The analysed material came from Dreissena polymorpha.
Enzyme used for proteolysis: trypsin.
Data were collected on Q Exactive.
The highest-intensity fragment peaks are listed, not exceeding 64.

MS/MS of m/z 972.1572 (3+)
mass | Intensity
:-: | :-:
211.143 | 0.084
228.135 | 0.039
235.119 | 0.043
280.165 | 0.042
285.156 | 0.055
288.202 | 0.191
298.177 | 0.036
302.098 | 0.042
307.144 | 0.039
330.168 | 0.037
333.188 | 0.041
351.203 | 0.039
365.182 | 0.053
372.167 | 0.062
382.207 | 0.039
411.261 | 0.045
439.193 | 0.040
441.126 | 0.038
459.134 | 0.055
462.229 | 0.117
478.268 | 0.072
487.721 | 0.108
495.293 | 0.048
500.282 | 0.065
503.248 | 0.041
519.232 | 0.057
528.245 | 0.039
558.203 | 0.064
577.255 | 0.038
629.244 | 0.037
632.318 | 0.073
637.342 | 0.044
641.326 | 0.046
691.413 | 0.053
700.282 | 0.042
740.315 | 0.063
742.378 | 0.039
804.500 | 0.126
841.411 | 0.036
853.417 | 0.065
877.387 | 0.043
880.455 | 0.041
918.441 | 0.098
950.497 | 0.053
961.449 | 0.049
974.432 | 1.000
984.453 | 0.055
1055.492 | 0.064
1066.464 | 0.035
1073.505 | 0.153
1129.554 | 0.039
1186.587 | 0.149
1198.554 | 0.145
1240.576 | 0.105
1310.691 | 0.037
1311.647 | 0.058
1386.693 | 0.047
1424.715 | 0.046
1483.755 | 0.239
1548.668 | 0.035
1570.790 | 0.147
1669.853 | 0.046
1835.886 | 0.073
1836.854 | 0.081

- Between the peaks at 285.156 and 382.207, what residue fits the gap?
  Gap 97.051: proline (P), residue mass 97.053.

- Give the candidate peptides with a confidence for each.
  LGNPLYEETLDVSPSILVPHYDEGTR (secure)

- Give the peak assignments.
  [(974.432, "y8"), (1483.755, "y13"), (1073.505, "y9"), (1186.587, "y10"), (1570.790, "y14"), (462.229, "y4"), (487.721, "y8^2"), (211.143, "int PL"), (478.268, "b5-NH3"), (1055.492, "y9-H2O"), (740.315, "y6"), (1311.647, "b24-NH3^2"), (285.156, "b3"), (365.182, "b4-NH3"), (495.293, "b5"), (1386.693, "y12"), (641.326, "b6-NH3"), (1669.853, "y15"), (411.261, "int PSIL"), (235.119, "int PH"), (877.387, "y7"), (302.098, "int DEG"), (280.165, "int PSI-H2O"), (333.188, "y3"), (503.248, "int PLYE"), (439.193, "y7^2"), (528.245, "y9-H2O^2"), (742.378, "y13^2"), (382.207, "b4"), (577.255, "y5"), (330.168, "int TLD"), (298.177, "int PSI")]